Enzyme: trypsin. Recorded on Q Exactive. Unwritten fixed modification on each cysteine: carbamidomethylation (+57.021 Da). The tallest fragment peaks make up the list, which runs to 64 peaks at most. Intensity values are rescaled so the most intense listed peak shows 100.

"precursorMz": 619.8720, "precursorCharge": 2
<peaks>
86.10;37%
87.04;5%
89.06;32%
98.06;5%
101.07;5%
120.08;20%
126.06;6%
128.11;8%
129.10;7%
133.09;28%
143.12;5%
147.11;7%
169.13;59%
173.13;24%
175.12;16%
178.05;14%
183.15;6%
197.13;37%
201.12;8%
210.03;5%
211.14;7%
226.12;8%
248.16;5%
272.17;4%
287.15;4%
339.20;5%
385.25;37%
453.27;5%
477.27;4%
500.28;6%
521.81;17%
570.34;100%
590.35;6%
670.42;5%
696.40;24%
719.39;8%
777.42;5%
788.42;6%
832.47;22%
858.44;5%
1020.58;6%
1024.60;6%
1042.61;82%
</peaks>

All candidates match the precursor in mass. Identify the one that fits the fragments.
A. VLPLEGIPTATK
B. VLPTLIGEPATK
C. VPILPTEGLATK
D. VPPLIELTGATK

D: VPPLIELTGATK.

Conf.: secure
Annotation:
147.11 → y1
248.16 → y2
477.27 → y5
590.35 → y6
719.39 → y7
832.47 → y8
1042.61 → y10
521.81 → y10²⁺
570.34 → y11²⁺
197.13 → b2
129.10 → y1-H2O
1024.60 → y10-H2O
169.13 → a2
183.15 → int PL-CO
211.14 → int PL
453.27 → int PLIE
86.10 → Imm-L/I